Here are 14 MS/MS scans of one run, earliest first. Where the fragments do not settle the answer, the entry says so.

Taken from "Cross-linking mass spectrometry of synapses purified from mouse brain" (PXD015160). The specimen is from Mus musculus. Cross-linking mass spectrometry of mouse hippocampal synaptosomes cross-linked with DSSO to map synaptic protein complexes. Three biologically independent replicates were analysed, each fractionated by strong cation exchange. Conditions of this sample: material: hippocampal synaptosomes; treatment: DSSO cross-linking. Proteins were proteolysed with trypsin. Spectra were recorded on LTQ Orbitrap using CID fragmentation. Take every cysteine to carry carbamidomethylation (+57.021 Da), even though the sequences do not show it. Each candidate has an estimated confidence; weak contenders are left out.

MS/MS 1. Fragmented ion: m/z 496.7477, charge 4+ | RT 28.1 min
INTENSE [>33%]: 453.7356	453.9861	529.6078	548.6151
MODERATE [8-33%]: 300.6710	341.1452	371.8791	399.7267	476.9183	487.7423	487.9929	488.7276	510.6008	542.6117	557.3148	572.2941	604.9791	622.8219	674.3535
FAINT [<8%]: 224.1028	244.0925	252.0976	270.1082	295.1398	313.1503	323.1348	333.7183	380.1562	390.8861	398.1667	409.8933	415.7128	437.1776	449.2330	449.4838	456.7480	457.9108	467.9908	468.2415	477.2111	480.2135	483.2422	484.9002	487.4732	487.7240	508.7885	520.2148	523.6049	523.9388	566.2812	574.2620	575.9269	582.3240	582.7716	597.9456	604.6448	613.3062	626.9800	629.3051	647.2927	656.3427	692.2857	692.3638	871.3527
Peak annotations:
252.0976 → b3-H2O
270.1082 → b3
313.1503 → a4
323.1348 → b4-H2O
341.1452 → b4
371.8791 → y11 3+
380.1562 → b5-H2O
390.8861 → y12 3+
398.1667 → b5
409.8933 → y13 3+
437.1776 → b6-H2O
453.7356 → y21 4+
453.9861 → y21 4+ iso1
457.9108 → y15 3+
467.9908 → y22 4+
468.2415 → y22 4+ iso1
476.9183 → y16 3+
508.7885 → y10 2+
510.6008 → y17 3+
529.6078 → y18 3+
548.6151 → y19 3+
557.3148 → y11 2+
572.2941 → y20 3+
604.6448 → y21 3+
604.9791 → y21 3+ iso1
871.3527 → b12
Sequences that fit: {"DGPAGGTGGSGGPGGSLGSR(+14.02)GRR": "40%", "DGPAGGTGGSGGPGGSLGSRGR(+14.02)R": "40%"}
Measured neutral mass: 1982.962 Da

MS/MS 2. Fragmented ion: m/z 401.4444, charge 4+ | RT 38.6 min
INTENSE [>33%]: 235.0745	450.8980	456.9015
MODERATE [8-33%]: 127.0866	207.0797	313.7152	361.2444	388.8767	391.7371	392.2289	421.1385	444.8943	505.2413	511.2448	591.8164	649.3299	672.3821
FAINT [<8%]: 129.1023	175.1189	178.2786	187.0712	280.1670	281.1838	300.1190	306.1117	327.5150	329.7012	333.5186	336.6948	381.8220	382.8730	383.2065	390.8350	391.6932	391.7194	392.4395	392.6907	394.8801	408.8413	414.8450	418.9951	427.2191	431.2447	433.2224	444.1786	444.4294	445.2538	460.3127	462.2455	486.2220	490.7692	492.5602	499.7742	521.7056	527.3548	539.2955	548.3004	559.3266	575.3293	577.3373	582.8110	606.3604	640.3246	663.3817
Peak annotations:
129.1023 → y1-H2O
187.0712 → internal AD
207.0797 → a2
235.0745 → b2
281.1838 → y5 2+
300.1190 → internal DSP
306.1117 → b3
333.5186 → y8 3+
361.2444 → y3
381.8220 → b10 3+
394.8801 → y10 3+
414.8450 → b11 3+
421.1385 → b4
431.2447 → y7 2+
433.2224 → y11 3+
456.9015 → y12 3+
460.3127 → y4
486.2220 → b13 3+
490.7692 → y8-H2O 2+
499.7742 → y8 2+
511.2448 → y13 3+
521.7056 → b9 2+
539.2955 → y9-H2O 2+
548.3004 → y9 2+
582.8110 → y10-H2O 2+
591.8164 → y10 2+
640.3246 → y11-H2O 2+
649.3299 → y11 2+
Sequences that fit: {"AM(+31.99)ADSPHYHTVLTK": "90%"}
Theoretical neutral mass: 1601.7508 Da
Error: -1.4 ppm
Protein's organism: Mus musculus
Measured neutral mass: 1601.748 Da
Order not fixed by the main ion series: Y8-H9, L12-T13

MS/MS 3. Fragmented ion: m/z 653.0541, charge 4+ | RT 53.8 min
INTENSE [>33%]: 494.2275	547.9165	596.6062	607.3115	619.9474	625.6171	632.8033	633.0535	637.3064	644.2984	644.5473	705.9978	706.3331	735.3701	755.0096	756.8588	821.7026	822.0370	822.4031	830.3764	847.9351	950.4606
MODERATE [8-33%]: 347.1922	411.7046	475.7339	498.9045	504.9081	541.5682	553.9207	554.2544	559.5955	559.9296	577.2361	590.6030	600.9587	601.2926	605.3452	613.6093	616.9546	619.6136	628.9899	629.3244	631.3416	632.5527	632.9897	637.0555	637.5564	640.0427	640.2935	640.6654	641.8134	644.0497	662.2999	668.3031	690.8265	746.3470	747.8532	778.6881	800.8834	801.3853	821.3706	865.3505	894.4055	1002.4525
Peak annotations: none
Sequences that fit: none found
Measured neutral mass: 2608.187 Da

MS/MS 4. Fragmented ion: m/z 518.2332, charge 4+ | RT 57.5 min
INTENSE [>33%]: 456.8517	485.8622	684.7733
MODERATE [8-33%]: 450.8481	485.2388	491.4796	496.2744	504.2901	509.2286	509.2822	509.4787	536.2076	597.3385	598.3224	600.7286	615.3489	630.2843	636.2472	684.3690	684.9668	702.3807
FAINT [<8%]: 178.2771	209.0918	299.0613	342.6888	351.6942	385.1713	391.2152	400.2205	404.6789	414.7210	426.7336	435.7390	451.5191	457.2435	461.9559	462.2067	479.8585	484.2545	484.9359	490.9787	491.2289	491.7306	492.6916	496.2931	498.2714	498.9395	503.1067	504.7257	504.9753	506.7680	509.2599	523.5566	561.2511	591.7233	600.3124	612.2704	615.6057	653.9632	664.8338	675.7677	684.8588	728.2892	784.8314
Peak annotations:
209.0918 → b2-NH3
385.1713 → internal SPAE
456.8517 → y11 3+
461.9559 → y15 4+
462.2067 → y15 4+ iso1
484.2545 → b4-H2O
485.2388 → b4-NH3
485.8622 → y12 3+
492.6916 → y7 2+
523.5566 → y13 3+
536.2076 → y8 2+
561.2511 → y14 3+
591.7233 → y9-H2O 2+
597.3385 → b5-H2O
598.3224 → b5-NH3
600.7286 → y9 2+
615.3489 → b5
615.6057 → y15 3+
636.2472 → y10 2+
675.7677 → y11-H2O 2+
684.3690 → b6-H2O
684.7733 → y11 2+
702.3807 → b6
728.2892 → y12 2+
784.8314 → y13 2+
Sequences that fit: {"QPYLLSPAESCPM(+31.99)DHHR": "85%"}
Theoretical neutral mass: 2068.9095 Da
Error: -2.8 ppm
Protein's organism: Mus musculus
Measured neutral mass: 2068.904 Da
Order not fixed by the main ion series: Q1-P2, C11-R17

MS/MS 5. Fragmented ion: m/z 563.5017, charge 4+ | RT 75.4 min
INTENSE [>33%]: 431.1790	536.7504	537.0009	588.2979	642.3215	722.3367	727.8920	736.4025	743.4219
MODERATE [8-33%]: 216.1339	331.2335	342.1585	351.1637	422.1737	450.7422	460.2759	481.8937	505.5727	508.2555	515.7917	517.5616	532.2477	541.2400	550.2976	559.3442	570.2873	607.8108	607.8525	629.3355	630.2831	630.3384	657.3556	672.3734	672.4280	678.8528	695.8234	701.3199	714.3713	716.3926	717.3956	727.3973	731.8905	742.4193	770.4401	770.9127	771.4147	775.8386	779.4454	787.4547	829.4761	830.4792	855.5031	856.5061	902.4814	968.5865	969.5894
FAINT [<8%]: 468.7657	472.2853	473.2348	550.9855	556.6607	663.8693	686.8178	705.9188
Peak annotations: none
Sequences that fit: not identified
Measured neutral mass: 2249.978 Da

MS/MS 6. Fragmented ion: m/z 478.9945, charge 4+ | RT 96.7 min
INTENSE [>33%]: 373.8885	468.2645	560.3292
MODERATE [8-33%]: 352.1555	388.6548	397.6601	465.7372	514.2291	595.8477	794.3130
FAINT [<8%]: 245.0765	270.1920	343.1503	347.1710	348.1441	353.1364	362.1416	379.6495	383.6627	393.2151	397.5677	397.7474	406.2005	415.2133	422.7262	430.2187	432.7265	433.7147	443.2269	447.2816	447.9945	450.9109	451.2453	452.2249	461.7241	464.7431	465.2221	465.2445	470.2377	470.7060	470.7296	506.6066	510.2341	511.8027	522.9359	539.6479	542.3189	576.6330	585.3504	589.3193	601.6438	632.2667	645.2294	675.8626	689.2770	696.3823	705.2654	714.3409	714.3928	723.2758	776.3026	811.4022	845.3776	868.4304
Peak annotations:
347.1710 → b2
353.1364 → b5-H2O 2+
362.1416 → b5 2+
373.8885 → y11 3+
388.6548 → b6-H2O 2+
397.5677 → y12 3+
397.6601 → b6 2+
397.7474 → y8 2+
447.2816 → y9 2+
450.9109 → y13 3+
451.2453 → y13 3+ iso1
511.8027 → y10 2+
522.9359 → y15 3+
560.3292 → y11 2+
595.8477 → y12 2+
675.8626 → y13 2+
705.2654 → b5-H2O
723.2758 → b5
776.3026 → b6-H2O
794.3130 → b6
Sequences that fit: {"KW(+31.99)DTCAPEVILHAVGGK": "40%"}
Measured neutral mass: 1911.949 Da

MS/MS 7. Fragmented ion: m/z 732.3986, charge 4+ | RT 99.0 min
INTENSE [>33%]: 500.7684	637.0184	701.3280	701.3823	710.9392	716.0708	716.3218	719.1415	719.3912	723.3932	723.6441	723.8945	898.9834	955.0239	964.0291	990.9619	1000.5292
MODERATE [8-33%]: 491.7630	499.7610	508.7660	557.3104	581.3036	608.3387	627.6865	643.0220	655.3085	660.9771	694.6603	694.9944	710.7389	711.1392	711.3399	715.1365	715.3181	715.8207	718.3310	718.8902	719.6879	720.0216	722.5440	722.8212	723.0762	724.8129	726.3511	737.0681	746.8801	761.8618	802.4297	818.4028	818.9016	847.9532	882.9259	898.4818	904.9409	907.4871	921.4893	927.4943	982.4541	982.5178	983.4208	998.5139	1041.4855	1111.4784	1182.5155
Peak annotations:
491.7630 → y9-H2O 2+
500.7684 → y9 2+
557.3104 → y10 2+
608.3387 → b11 2+
643.0220 → b17 3+
701.3823 → y6
802.4297 → y7
898.4818 → b16-H2O 2+
898.9834 → b16-H2O 2+ iso1
907.4871 → b16 2+
927.4943 → b25 3+
955.0239 → b17-H2O 2+
964.0291 → b17 2+
982.5178 → y9-H2O
1000.5292 → y9
Sequences that fit: {"KPLPDHVSIVEP(+15.99)KDEILPTTPISEQK": "25%"}
Measured neutral mass: 2925.565 Da

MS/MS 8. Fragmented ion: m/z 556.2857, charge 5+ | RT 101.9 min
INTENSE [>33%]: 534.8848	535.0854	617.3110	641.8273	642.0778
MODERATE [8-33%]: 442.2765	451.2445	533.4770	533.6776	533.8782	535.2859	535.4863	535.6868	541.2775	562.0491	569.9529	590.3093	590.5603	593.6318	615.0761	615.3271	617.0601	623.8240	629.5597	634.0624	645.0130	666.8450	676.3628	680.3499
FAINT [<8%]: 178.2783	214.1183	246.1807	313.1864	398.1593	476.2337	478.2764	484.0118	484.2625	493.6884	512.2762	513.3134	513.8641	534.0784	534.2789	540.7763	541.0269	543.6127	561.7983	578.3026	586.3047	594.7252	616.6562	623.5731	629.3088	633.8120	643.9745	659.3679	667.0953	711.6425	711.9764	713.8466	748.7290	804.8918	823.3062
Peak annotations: none
Sequences that fit: unassigned
Measured neutral mass: 2776.392 Da

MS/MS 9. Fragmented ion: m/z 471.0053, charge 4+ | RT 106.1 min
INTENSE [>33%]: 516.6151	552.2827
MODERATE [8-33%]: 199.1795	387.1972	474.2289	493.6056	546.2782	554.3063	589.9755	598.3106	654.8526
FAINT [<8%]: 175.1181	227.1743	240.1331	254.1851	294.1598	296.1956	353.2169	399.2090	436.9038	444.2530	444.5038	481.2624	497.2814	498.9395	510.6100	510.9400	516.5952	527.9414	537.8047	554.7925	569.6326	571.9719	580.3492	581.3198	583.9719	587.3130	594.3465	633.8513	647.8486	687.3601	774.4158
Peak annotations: none
Sequences that fit: not identified
Measured neutral mass: 1879.992 Da

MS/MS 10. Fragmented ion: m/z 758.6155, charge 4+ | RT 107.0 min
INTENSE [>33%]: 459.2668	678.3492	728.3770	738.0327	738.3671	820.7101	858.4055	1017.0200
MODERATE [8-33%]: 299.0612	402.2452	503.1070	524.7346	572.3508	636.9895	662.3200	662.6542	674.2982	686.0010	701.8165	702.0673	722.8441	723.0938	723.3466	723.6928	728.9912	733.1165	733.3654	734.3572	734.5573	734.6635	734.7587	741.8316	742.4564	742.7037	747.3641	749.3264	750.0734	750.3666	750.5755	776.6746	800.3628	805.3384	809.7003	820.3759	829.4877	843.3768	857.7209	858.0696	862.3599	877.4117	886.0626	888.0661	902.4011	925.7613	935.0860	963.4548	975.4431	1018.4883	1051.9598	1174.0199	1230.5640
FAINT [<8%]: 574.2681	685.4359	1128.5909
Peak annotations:
636.9895 → b17 3+
674.2982 → y6
686.0010 → b18 3+
722.8441 → y25 4+
723.0938 → y25 4+ iso1
723.3466 → y25 4+ iso2
723.6928 → b19 3+
742.7037 → b20 3+
805.3384 → y7
862.3599 → y8
888.0661 → y23 3+
925.7613 → y24 3+
963.4548 → y25 3+
975.4431 → y9
Sequences that fit: {"AALLDNLHDELHTHTQVM(+15.99)LGMGPEEDK at M+1": "50%"}
Measured neutral mass: 3030.433 Da (M+1 peak)

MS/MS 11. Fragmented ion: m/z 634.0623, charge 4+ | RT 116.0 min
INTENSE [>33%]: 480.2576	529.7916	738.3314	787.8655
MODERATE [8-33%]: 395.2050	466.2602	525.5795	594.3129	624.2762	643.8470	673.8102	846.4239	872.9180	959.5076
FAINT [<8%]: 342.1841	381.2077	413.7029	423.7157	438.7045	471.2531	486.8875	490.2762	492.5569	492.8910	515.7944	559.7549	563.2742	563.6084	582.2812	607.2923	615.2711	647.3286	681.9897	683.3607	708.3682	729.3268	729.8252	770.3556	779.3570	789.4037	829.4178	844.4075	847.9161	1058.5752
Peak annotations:
395.2050 → b6 2+
423.7157 → b7 2+
438.7045 → y7 2+
471.2531 → b8-H2O 2+
480.2576 → b8 2+
490.2762 → b4
492.5569 → y12 3+
492.8910 → y12 3+ iso1
525.5795 → y13 3+
529.7916 → b9 2+
559.7549 → y9 2+
563.2742 → y14 3+
563.6084 → y14 3+ iso1
582.2812 → y15 3+
594.3129 → b10 2+
615.2711 → y10-H2O 2+
624.2762 → y10 2+
643.8470 → b11 2+
673.8102 → y11 2+
681.9897 → y17 3+
708.3682 → b12 2+
729.3268 → y12-H2O 2+
729.8252 → y12-NH3 2+
738.3314 → y12 2+
779.3570 → y13-NH3 2+
787.8655 → y13 2+
789.4037 → b6
829.4178 → b14 2+
844.4075 → y14 2+
846.4239 → b7
872.9180 → y15 2+
959.5076 → b8
1058.5752 → b9
Sequences that fit: {"GRLYPW(+15.99)GIVEVENQAHCDFVK": "30%", "GRLYP(+15.99)WGIVEVENQAHCDFVK": "10%"}
Measured neutral mass: 2532.220 Da

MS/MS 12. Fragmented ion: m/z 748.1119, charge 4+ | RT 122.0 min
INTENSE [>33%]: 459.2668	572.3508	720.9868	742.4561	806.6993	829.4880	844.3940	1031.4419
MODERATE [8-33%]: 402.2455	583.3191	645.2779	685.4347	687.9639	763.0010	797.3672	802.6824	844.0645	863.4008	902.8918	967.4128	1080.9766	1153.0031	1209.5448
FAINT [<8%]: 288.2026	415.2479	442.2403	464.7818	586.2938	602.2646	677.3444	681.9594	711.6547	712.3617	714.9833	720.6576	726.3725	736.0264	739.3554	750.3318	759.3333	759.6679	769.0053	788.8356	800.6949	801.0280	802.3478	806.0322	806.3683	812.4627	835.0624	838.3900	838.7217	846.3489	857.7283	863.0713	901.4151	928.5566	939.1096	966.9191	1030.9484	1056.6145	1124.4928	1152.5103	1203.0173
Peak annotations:
288.2026 → y2
402.2455 → y3
415.2479 → y8 2+
442.2403 → y4-NH3
459.2668 → y4
464.7818 → y9 2+
572.3508 → y5
586.2938 → b5
602.2646 → b15 3+
645.2779 → b16 3+
685.4347 → y6
687.9639 → b17 3+
720.9868 → b18 3+
742.4561 → y7
769.0053 → b20 3+
788.8356 → b13 2+
806.6993 → b21 3+
812.4627 → y8-NH3
829.4880 → y8
844.3940 → b22 3+
846.3489 → b14 2+
863.4008 → b23 3+
901.4151 → b24 3+
902.8918 → b15 2+
928.5566 → y9
939.1096 → b25 3+
967.4128 → b16 2+
1031.4419 → b17 2+
1056.6145 → y10
1080.9766 → b18 2+
1124.4928 → b19 2+
1153.0031 → b20 2+
1209.5448 → b21 2+
Sequences that fit: {"RVTNDARENEM(+15.99)DEN(+0.98)LEQVSGIIGNLR": "90%", "RVTNDAREN(+0.98)EM(+15.99)DENLEQVSGIIGNLR": "5%"}
Theoretical neutral mass: 2988.4207 Da
Error: -0.7 ppm
Protein's organism: Mus musculus
Measured neutral mass: 2988.418 Da
Order not fixed by the main ion series: R1-D5, A6-E13

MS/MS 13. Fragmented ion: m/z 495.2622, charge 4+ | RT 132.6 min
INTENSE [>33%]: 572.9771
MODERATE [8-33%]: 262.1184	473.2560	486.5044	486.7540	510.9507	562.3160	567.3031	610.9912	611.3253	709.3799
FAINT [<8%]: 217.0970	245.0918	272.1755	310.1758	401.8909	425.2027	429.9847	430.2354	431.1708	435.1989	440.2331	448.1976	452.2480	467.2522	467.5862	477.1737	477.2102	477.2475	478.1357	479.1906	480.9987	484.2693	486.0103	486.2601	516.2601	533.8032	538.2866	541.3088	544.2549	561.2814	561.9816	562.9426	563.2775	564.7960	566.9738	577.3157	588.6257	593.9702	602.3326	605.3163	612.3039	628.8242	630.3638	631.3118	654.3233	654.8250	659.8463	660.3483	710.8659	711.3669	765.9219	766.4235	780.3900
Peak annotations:
245.0918 → b2-NH3
262.1184 → b2
401.8909 → y11 3+
429.9847 → y15 4+
430.2354 → y15 4+ iso1
431.1708 → b3-NH3
440.2331 → y12 3+
448.1976 → b3
473.2560 → y13 3+
484.2693 → y9 2+
510.9507 → y14 3+
533.8032 → y10 2+
541.3088 → y5
544.2549 → b4-NH3
561.2814 → b4
563.2775 → b9 2+
572.9771 → y15 3+
602.3326 → y11 2+
610.9912 → y16 3+
611.3253 → y16 3+ iso1
659.8463 → y12 2+
660.3483 → b5
709.3799 → y13 2+
765.9219 → y14 2+
766.4235 → y14 2+ iso1
Sequences that fit: {"FNWIVDHVNQALHSAVK": "99%"}
Theoretical neutral mass: 1977.0221 Da
Error: -1.2 ppm
Protein's organism: Mus musculus
Measured neutral mass: 1977.020 Da
Order not fixed by the main ion series: Q10-L12, H13-K17

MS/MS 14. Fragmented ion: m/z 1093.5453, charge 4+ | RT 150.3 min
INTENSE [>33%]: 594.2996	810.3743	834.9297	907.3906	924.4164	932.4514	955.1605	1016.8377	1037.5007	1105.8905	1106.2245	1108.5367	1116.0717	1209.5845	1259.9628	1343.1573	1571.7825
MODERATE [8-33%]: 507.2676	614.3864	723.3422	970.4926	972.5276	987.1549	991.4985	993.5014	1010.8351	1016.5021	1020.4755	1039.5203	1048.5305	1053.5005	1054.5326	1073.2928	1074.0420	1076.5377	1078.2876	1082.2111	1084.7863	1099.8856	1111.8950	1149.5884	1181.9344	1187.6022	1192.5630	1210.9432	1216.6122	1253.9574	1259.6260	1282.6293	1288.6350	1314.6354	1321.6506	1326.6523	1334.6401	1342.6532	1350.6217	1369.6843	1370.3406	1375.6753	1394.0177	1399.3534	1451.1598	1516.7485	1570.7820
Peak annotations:
1048.5305 → b10-H2O
1053.5005 → y10-H2O
1209.5845 → y22 2+
1343.1573 → y24-H2O 2+
1369.6843 → y13
1370.3406 → b37 3+
1399.3534 → b38 3+
1516.7485 → y14
1570.7820 → b14
1571.7825 → b14 iso1
Sequences that fit: {"ATGEVLGQFYLDLYPREGKYNHAACFGLQPGCLLPDGSR at M+1": "35%"}
Measured neutral mass: 4370.152 Da (M+1 peak)